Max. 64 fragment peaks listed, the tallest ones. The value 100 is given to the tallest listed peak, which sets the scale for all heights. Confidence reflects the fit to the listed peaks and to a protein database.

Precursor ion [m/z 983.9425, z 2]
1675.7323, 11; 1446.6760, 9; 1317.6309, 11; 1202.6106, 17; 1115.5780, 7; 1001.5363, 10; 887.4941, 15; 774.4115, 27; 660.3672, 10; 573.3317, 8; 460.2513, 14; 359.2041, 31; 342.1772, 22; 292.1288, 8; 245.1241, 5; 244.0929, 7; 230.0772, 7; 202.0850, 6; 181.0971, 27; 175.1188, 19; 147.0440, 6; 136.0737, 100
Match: YQDNEDSNNINSVTPSIG, probability 90%
Modifications: none
Monoisotopic mass: 1965.8552 Da
Share of listed intensity explained: 73%
Bonds covered: 10 of 17
Measured neutral mass: 1965.870 Da
Specificity: one end was not made by the enzyme
Order not shown by the fragments: Y1-Q2, D3-N4, V13-G18
Ions assigned: 136.0737 (imm(Y)), 774.4115 (y8), 342.1772 (int(NNI)), 1202.6106 (y12), 887.4941 (y9), 1317.6309 (y13), 1675.7323 (y16), 660.3672 (y7), 1001.5363 (y10), 1446.6760 (y14), 292.1288 (b2), 573.3317 (y6), 1115.5780 (y11), 244.0929 (int(QD)), 230.0772 (int(DN)), 202.0850 (int(SN))

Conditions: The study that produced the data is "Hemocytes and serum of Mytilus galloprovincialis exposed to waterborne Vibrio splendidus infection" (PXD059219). The sample derives from Mytilus galloprovincialis. Sample details: run type: fraction series; material: hemocytes; tmt mix: 5 control and 5 Vibrio splendidus infected pools; fraction: high pH fraction 1. Enzyme used for proteolysis: trypsin. Measurements were performed with LTQ Orbitrap Elite as the instrument.